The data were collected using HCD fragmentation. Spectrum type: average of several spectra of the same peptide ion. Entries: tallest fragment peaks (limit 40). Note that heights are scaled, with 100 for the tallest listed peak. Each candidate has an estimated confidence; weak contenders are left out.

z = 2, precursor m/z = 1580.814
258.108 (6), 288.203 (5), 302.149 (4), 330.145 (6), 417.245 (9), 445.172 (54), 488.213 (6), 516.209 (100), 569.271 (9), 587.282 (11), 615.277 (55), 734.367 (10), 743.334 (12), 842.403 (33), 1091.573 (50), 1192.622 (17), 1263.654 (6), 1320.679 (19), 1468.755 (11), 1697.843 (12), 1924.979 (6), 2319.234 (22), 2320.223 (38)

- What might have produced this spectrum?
  Q[Gln->pyro-Glu]FADAVQVPILANITEFGATPLFTTDELR
Reliability: 0.99
Runners-up: none in contention

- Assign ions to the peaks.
  258.108  int. ADA
288.203  y2
302.149  a3
330.145  b3
417.245  y3
445.172  b4
488.213  a5
516.209  b5
587.282  a6
615.277  b6
734.367  y6
743.334  b7
842.403  b8
1091.573  y9
1192.622  y10
1263.654  y11
1320.679  y12
1697.843  y15
1924.979  y17
2319.234  y21
2320.223  y21 13C

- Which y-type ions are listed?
  y2, y3, y6, y9, y10, y11, y12, y15, y17 and y21.